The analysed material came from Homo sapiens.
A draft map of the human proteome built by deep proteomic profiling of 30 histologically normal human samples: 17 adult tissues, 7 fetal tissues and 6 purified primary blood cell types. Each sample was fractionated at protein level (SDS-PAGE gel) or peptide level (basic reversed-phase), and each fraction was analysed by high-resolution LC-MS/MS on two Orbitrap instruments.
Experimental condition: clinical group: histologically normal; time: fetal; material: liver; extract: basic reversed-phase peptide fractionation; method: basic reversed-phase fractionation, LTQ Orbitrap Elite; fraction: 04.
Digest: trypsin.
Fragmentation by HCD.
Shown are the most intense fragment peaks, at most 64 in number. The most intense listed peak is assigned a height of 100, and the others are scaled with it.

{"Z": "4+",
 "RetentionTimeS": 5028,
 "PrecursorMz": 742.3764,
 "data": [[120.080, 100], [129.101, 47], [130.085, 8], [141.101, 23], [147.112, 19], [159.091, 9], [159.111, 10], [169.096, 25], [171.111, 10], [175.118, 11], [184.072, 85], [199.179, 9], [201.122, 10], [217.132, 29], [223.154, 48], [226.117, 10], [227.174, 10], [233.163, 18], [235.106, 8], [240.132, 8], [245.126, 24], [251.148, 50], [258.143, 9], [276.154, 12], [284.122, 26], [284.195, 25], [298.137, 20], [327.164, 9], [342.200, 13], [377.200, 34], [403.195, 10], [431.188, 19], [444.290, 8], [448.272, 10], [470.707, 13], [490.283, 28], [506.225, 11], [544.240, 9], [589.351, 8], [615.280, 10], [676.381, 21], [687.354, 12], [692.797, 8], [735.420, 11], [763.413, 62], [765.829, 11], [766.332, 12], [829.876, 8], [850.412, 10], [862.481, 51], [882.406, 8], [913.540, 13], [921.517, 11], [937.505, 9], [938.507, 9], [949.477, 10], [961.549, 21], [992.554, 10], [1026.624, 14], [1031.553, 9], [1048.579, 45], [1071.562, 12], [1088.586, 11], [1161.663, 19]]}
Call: FPADFTAEAHAAWDKFLSVVSSVLTEK, high
Chemical formula: C138H204N32O41; Theoretical neutral mass: 2965.4862 Da; Share of listed intensity explained: 57%; Backbone bonds with an ion: 17 of 26; Protein: Hemoglobin subunit zeta (HBZ, P02008); Location: 114-140; Species: Homo sapiens; Neutral mass: 2965.476 Da
Peaks accounted for: {"120.080": "F immonium", "129.101": "y1-H2O", "130.085": "y1-NH3", "141.101": "int. PA-CO", "147.112": "y1", "159.091": "W immonium", "169.096": "int. PA", "201.122": "int. LS", "217.132": "a2", "245.126": "b2", "258.143": "y2-H2O", "276.154": "y2", "284.122": "int. PAD", "377.200": "y3", "403.195": "a4", "431.188": "b4", "490.283": "y4", "544.240": "b10^2+", "589.351": "y5", "615.280": "b12^2+", "676.381": "y6", "763.413": "y7", "765.829": "b14^2+", "766.332": "b14^2+ isotope", "829.876": "b15^2+", "862.481": "y8", "961.549": "y9", "1031.553": "y10-NH3", "1048.579": "y10", "1161.663": "y11"}